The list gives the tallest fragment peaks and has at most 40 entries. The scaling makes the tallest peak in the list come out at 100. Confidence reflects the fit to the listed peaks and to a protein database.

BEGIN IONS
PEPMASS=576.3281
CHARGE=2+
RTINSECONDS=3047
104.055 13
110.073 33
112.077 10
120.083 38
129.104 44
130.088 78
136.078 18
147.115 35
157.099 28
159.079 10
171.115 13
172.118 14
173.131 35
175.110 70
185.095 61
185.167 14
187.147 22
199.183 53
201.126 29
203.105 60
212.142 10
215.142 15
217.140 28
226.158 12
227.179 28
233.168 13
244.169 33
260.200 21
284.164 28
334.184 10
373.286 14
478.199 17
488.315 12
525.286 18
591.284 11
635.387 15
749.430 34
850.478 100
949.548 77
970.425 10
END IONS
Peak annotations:
  147.115 y1 +K
  260.200 y2 +L
  749.430 y7
  850.478 y8 +T
  201.126 b2 +LS
  129.104 y1-H2O
  130.088 y1-NH3
  284.164 b3-H2O
  173.131 a2
  104.055 imm M
Peptide: LSTTTGSIMLK
Match confidence: 0.98
Modified residues: none
Mass error: +12.9 ppm
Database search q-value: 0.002
Protein: Daptomycin-sensing surface protein LiaX (liaX, A0AAW9JQL8)
Protein positions: 515-525
Species: Carnobacterium maltaromaticum
Neutral mass: 1150.642 Da

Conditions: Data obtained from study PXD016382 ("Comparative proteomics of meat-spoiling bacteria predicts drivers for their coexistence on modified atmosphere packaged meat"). The sample: material: bacterial cells; medium: meat simulation medium; time: exponential growth phase. Cleavage enzyme: trypsin. The peptide ions were fragmented by HCD; the mass spectrometer was Q Exactive HF-X.